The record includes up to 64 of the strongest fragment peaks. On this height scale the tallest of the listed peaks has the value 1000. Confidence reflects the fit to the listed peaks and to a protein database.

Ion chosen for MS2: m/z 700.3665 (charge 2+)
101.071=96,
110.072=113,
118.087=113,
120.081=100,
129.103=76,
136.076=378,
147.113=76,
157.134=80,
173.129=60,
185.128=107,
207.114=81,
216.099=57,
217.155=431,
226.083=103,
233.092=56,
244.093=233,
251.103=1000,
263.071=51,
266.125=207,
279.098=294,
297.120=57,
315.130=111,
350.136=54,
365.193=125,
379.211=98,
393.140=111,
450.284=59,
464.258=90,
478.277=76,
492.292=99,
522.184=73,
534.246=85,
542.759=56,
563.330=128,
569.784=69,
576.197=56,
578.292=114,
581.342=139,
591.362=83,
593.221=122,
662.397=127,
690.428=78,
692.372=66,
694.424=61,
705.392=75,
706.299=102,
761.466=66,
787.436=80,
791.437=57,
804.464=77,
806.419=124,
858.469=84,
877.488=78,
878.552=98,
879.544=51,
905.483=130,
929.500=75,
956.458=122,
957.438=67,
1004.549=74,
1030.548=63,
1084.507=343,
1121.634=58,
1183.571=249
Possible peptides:
#1 DYNEALIHQVVV (0.99)
Modified residues: none
Mass error: +2.9 ppm
Matched intensity: 69%
Bond coverage: 10 of 11
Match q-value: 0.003
Organism: Burkholderia thailandensis
Order taken from the database: D1-Y2
Interpreted peaks:
101.071=96 "immonium Q",
110.072=113 "immonium H",
118.087=113 "y1+",
120.081=100 "unassigned",
129.103=76 "unassigned",
136.076=378 "immonium Y",
147.113=76 "unassigned",
157.134=80 "AL-CO internal",
173.129=60 "unassigned",
185.128=107 "AL internal",
207.114=81 "unassigned",
216.099=57 "NE-CO internal",
217.155=431 "y2+",
226.083=103 "NE-H2O internal",
233.092=56 "unassigned",
244.093=233 "NE internal",
251.103=1000 "a2+",
263.071=51 "unassigned",
266.125=207 "HQ internal",
279.098=294 "b2+",
297.120=57 "NEA-H2O internal",
315.130=111 "NEA internal",
350.136=54 "unassigned",
365.193=125 "HQV internal",
379.211=98 "IHQ internal",
393.140=111 "b3+",
450.284=59 "unassigned",
464.258=90 "unassigned",
478.277=76 "IHQV internal",
492.292=99 "LIHQ internal",
522.184=73 "b4+",
534.246=85 "b9-NH3++",
542.759=56 "b9++",
563.330=128 "unassigned",
569.784=69 "unassigned",
576.197=56 "b5-NH3+",
578.292=114 "unassigned",
581.342=139 "y5+",
591.362=83 "unassigned",
593.221=122 "b5+",
662.397=127 "unassigned",
690.428=78 "unassigned",
692.372=66 "unassigned",
694.424=61 "y6+",
705.392=75 "unassigned",
706.299=102 "b6+",
761.466=66 "unassigned",
787.436=80 "unassigned",
791.437=57 "unassigned",
804.464=77 "unassigned",
806.419=124 "unassigned",
858.469=84 "unassigned",
877.488=78 "unassigned",
878.552=98 "y8+",
879.544=51 "unassigned",
905.483=130 "unassigned",
929.500=75 "unassigned",
956.458=122 "b8+",
957.438=67 "unassigned",
1004.549=74 "unassigned",
1030.548=63 "unassigned",
1084.507=343 "b9+",
1121.634=58 "y10+",
1183.571=249 "b10+"

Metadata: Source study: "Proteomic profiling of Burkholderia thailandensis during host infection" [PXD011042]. Organisms in this study: Homo sapiens and Burkholderia thailandensis. Click reaction with biotin-alkyne and streptavidin enrichment; short SDS-PAGE lane cut into 10 bands, in-gel trypsin digestion; nanoLC C18 coupled to Q Exactive, data-dependent top-15, label-free spectral counting. The digest was prepared with trypsin. Source instrument: Q Exactive.